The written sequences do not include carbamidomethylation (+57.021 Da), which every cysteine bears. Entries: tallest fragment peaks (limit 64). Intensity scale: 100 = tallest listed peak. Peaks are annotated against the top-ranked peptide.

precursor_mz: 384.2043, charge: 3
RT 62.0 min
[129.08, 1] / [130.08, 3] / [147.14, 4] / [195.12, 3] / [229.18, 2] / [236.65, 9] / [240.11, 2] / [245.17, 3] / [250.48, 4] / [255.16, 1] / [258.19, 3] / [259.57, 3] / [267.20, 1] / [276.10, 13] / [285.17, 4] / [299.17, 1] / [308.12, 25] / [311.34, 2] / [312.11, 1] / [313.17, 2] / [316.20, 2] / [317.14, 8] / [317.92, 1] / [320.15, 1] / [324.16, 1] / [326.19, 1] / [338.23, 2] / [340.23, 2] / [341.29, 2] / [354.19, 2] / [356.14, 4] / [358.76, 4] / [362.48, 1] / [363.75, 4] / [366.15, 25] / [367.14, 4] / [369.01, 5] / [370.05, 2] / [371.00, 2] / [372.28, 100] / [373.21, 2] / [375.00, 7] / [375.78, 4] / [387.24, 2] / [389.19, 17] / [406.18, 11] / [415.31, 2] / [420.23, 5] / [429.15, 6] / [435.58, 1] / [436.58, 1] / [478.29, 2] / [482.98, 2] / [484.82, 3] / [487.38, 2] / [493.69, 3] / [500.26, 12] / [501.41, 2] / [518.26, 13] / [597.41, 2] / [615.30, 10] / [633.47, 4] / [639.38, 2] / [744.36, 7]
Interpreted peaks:
y1 147.14
y3^2 195.12
y2 276.10
b5-H2O^2 or y5-H2O^2 308.12
y5^2 or b5^2 317.14
y3-NH3 372.28
y3-NH3 isotope 373.21
y3 389.19
b4-H2O or y4-H2O 500.26
y4 or b4 518.26
b5-H2O or y5-H2O 615.30
b6-H2O 744.36
Interpretation: EKFLDELEK
Probability correct: 99%
Calculated monoisotopic mass: 1149.5918 Da; Intensity explained: 56%; Cleavages seen: 3 of 8; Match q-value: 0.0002; Source protein: Global transcriptional regulator CodY (codY, A6QGF5); Location: 247-255; Taxon: Staphylococcus aureus

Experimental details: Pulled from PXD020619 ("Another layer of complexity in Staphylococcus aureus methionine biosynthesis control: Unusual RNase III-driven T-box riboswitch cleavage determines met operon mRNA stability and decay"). The sample is from Staphylococcus aureus subsp. aureus str. Newman. Recorded for this sample: strain: Newman; material: cells; medium: chemically defined medium without methionine; treatment: methionine addition after methionine deprivation; dose: 10 mM methionine; time: 60 min after methionine addition; method: Orbitrap Elite, label-free. The proteins had been digested by trypsin. Fragmented using CID. Fragments were measured at unit resolution, so match them within 0.5 m/z.